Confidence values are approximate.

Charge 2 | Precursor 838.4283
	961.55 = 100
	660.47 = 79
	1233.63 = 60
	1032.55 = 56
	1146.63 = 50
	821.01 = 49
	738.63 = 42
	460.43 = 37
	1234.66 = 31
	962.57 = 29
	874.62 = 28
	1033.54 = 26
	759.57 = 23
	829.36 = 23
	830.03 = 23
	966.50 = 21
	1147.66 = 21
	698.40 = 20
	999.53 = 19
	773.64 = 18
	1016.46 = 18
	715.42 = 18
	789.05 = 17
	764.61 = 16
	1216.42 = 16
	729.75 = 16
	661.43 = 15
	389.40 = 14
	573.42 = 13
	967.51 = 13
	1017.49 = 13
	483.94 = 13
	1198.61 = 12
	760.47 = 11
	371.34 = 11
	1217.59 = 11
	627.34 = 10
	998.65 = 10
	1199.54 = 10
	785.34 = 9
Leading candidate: VTNQSNASDVSIAEIK
P(correct): 99%
Mods: none
Matched intensity: 79%
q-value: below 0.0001
Measured neutral mass: 1674.842 Da
What each peak is:
371.34: y3-H2O
389.40: y3
460.43: y4
573.42: y5
627.34: b6-NH3
660.47: y6
661.43: y6+i
698.40: b7-NH3
715.42: b7
738.63: y14^2
759.57: y7
760.47: y7+i
785.34: b8-NH3
789.05: y15^2
829.36: precursor-H2O^2
874.62: y8
961.55: y9
962.57: y9+i
999.53: b10-NH3
1016.46: b10
1017.49: b10+i
1032.55: y10
1033.54: y10+i
1146.63: y11
1147.66: y11+i
1198.61: b12-H2O
1233.63: y12
1234.66: y12+i

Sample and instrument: Species listed for the study: Bathymodiolus thermophilus and Bathymodiolus azoricus. Experimental condition: material: gill tissue. Peptides were produced with trypsin as the protease. MS2 resolution: low (0.5 m/z tolerance).